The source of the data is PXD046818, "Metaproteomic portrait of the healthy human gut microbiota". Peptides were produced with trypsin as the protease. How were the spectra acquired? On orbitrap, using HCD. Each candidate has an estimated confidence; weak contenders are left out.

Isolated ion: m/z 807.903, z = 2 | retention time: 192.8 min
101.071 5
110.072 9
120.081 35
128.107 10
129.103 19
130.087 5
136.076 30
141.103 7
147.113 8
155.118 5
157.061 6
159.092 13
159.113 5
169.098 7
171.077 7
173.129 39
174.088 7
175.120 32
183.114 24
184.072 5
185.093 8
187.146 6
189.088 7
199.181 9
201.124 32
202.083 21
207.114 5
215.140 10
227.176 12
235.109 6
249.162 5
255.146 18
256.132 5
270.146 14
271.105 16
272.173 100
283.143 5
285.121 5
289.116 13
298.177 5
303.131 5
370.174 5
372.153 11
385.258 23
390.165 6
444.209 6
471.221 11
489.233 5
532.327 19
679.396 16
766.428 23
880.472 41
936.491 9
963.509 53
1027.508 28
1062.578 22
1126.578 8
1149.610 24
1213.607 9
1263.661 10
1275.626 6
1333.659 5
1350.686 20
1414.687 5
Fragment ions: [(272.173, "y2"), (963.509, "y8-CH4SO"), (880.472, "y7"), (173.129, "a2"), (120.081, "immonium F"), (175.120, "y1"), (201.124, "b2"), (1027.508, "y8"), (183.114, "b2-H2O"), (1149.610, "y10-CH4SO"), (766.428, "y6"), (385.258, "y3"), (1062.578, "y9-CH4SO"), (202.083, "int. SN"), (1350.686, "y12-CH4SO"), (532.327, "y4"), (255.146, "y2-NH3"), (271.105, "int. SNS-H2O"), (679.396, "y5"), (270.146, "b3-H2O"), (289.116, "int. SNS"), (471.221, "b5-H2O"), (1263.661, "y11-CH4SO"), (1213.607, "y10"), (1126.578, "y9"), (174.088, "int. SN-CO"), (189.088, "int. TS"), (171.077, "int. TS-H2O"), (390.165, "int. TSNS"), (235.109, "int. SF"), (1414.687, "y12"), (303.131, "int. TSN"), (184.072, "int. SN-H2O"), (207.114, "int. SF-CO"), (489.233, "b5"), (285.121, "int. TSN-H2O")]
Rank 1: VTSNSVM(ox)NSFFIPR (99%)
PTMs: oxidation on M7 | Molecular formula: C71H111N19O22S | Monoisotopic mass: 1613.7872 Da | Bonds covered: 11 of 13 | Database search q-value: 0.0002 | Precursor neutral mass: 1613.791 Da | Stretches of unproven order: V1-T2, S3-N4